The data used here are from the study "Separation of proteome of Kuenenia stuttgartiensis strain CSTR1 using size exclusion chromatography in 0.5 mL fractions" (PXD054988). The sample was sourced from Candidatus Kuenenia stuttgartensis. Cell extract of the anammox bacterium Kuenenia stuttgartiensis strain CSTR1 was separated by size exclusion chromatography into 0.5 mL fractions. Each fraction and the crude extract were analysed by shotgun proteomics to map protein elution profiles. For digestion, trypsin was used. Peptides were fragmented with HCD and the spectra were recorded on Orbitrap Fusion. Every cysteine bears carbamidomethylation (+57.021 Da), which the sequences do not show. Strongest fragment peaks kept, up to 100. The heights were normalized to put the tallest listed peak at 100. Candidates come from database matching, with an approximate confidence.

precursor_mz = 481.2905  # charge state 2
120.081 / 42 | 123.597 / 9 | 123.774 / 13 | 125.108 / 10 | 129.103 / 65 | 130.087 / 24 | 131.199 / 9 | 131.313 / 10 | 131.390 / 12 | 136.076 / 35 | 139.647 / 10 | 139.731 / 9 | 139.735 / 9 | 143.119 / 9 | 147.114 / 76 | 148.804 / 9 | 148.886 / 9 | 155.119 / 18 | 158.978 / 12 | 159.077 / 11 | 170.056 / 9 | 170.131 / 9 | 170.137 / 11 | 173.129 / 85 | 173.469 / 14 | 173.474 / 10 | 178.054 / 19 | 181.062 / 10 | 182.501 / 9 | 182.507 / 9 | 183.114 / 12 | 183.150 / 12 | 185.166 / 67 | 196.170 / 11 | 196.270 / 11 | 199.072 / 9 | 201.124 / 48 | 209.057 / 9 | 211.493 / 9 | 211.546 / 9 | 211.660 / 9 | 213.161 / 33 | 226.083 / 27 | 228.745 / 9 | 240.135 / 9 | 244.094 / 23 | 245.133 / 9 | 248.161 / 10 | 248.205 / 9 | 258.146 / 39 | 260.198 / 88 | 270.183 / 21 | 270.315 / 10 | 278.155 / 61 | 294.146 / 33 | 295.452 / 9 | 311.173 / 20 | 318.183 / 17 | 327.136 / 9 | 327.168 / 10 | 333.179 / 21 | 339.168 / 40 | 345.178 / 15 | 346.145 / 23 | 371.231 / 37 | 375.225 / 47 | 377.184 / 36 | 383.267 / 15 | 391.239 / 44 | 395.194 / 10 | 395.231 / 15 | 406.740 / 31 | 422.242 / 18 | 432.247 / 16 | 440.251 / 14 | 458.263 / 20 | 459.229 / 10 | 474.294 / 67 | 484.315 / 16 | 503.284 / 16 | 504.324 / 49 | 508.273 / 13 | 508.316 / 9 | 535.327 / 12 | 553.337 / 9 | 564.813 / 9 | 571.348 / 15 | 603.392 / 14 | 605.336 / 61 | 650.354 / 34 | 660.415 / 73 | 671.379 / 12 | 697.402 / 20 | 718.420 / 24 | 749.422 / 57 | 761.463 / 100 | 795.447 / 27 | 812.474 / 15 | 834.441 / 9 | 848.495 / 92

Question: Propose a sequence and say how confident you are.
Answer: LSTGVLIMK (firm)

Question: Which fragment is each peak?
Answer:
- 761.463: y7
- 848.495: y8
- 173.129: a2
- 147.114: y1
- 660.415: y6
- 129.103: y1-H2O
- 278.155: y2
- 504.324: y4
- 201.124: b2
- 391.239: y3
- 258.146: int. TGV
- 371.231: int. TGVL
- 130.087: y1-NH3
- 270.183: int. GVL
- 458.263: b5
- 571.348: b6
- 345.178: int. STGV
- 383.267: int. GVLI
- 440.251: b5-H2O
- 603.392: y5
- 183.114: b2-H2O
- 553.337: b6-H2O
- 240.135: int. TGV-H2O

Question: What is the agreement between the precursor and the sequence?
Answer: The calculated value is m/z 481.2912, and the resulting error is -1.4 ppm.

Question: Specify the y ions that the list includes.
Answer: y1, y2, y3, y4, y5, y6, y7 and y8.

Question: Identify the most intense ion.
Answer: That peak, m/z 761.463, is y7: the last 7 residues (TGVLIMK), charge 1+.